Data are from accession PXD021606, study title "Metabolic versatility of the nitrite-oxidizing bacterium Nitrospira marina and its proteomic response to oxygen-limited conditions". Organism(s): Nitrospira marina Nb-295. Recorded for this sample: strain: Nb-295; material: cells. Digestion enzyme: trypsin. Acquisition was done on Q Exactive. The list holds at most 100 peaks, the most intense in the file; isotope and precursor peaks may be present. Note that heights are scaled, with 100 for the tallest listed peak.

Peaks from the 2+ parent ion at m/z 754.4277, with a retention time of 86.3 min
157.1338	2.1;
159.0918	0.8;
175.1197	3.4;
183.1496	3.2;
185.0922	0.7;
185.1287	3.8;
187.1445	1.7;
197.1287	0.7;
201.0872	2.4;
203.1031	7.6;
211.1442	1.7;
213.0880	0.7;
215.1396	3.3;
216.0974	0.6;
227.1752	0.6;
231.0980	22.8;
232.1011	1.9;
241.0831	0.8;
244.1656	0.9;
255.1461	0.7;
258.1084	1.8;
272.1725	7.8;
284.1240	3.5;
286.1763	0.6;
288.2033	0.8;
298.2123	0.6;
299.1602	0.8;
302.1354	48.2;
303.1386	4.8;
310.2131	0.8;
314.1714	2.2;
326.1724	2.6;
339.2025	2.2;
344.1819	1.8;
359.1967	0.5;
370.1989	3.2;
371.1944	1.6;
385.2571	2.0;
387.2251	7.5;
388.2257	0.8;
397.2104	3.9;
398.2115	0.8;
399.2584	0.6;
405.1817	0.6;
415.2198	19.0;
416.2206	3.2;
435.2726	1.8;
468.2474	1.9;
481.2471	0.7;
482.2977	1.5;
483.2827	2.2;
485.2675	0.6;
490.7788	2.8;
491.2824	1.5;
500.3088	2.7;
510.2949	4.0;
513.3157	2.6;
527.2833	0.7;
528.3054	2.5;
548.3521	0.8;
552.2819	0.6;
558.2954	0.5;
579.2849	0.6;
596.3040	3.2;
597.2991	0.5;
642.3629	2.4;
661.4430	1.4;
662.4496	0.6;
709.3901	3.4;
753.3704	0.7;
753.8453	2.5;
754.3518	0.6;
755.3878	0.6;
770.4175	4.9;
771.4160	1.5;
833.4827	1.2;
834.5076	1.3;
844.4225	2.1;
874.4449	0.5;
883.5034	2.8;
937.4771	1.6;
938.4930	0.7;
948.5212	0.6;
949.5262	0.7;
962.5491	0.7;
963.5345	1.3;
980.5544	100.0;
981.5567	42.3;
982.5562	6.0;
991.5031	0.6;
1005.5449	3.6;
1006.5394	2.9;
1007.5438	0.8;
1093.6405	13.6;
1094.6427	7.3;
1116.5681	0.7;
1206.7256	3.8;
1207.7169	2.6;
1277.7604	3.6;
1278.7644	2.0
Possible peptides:
  TEAILPIQEQIPR	99%
Modifications: none | Chemical formula: C67H114N18O21 | Mass error: +0.2 ppm | Intensity explained: 87% | Bonds covered: 11 of 12 | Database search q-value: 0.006 | Observed mass: 1506.841 Da
Fragment ions: [(157.1338, "int. AI-CO"), (175.1197, "y1"), (183.1496, "int. LP-CO"), (185.1287, "int. AI"), (201.0872, "int. EA"), (203.1031, "a2"), (211.1442, "int. LP"), (213.0880, "b2-H2O"), (227.1752, "int. IL"), (231.0980, "b2"), (232.1011, "b2 isotope"), (255.1461, "y2-NH3"), (258.1084, "int. QE"), (272.1725, "y2"), (284.1240, "b3-H2O"), (298.2123, "int. AIL"), (302.1354, "b3"), (303.1386, "b3 isotope"), (314.1714, "int. EAI"), (339.2025, "int. PIQ"), (371.1944, "int. IQE"), (385.2571, "y3"), (387.2251, "a4"), (388.2257, "a4 isotope"), (397.2104, "b4-H2O"), (398.2115, "b4-H2O isotope"), (415.2198, "b4"), (416.2206, "b4 isotope"), (468.2474, "int. PIQE"), (490.7788, "y8++"), (491.2824, "y8++ isotope"), (500.3088, "a5"), (510.2949, "b5-H2O"), (513.3157, "y4"), (528.3054, "b5"), (596.3040, "int. PIQEQ"), (642.3629, "y5"), (709.3901, "int. PIQEQI"), (770.4175, "y6"), (771.4160, "y6 isotope"), (883.5034, "y7"), (962.5491, "y8-H2O"), (963.5345, "y8-NH3"), (980.5544, "y8"), (981.5567, "y8 isotope"), (982.5562, "y8 2nd isotope"), (1093.6405, "y9"), (1094.6427, "y9 isotope"), (1206.7256, "y10"), (1277.7604, "y11"), (1278.7644, "y11 isotope")]